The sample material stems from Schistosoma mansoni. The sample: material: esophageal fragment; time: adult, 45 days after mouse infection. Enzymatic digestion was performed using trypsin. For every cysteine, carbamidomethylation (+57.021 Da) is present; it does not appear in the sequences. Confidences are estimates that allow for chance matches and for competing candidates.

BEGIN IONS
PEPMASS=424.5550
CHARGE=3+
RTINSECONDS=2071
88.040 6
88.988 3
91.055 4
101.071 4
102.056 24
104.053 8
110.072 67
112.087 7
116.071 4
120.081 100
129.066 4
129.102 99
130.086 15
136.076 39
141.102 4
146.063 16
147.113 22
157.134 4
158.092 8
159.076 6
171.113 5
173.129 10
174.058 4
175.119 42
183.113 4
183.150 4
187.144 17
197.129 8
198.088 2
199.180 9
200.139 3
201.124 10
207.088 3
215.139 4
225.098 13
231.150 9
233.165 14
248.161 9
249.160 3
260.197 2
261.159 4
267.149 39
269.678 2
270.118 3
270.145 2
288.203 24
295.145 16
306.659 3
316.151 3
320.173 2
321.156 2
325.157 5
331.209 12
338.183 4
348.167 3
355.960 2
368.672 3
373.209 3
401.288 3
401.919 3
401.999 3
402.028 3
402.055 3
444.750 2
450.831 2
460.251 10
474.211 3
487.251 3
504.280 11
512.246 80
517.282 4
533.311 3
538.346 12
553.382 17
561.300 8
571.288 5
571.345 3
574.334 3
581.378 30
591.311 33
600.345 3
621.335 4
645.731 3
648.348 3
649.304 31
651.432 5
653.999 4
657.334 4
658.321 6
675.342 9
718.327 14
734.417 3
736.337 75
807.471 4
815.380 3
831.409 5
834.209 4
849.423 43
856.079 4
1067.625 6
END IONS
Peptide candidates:
- KFFLSHSSYR, 99%
Molecular formula: C60H86N16O15
Monoisotopic mass: 1270.6459 Da
Precursor error: -2.1 ppm
Share of listed intensity explained: 52%
Bond coverage: 6 of 9
Residues whose order the peaks leave open: K1-F3
Ions assigned: 110.072 [imm H] | 112.087 [imm R-17] | 120.081 [imm F] | 136.076 [imm Y] | 158.092 [y1-17] | 173.129 [int LS-28] | 175.119 [y1] | 183.113 [int LS-18] | 201.124 [int LS] | 207.088 [int SH-18] | 225.098 [int SH] | 233.165 [int FL-28] | 261.159 [int FL] | 267.149 [int FF-28] | 295.145 [int FF] | 316.151 [y5-18^2] | 320.173 [y2-18] | 321.156 [y2-17] | 325.157 [y5^2] | 338.183 [y2] | 368.672 [y6^2] | 512.246 [y4] | 649.304 [y5] | 718.327 [y6-18] | 736.337 [y6] | 831.409 [y7-18] | 849.423 [y7]